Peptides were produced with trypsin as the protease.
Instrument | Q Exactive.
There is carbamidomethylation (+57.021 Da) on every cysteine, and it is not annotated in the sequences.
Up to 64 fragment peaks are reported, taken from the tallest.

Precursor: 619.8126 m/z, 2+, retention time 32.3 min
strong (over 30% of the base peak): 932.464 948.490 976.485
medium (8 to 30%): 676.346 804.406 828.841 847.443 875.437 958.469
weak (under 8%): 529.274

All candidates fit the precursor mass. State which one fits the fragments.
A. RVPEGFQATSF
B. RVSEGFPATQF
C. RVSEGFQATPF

Answer: C

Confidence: 99%
Peak assignments: b9+ 976.485, a9+ 948.490, b7+ 804.406, b8+ 875.437, b6+ 676.346, b9-H2O+ 958.469, a8+ 847.443, b5+ 529.274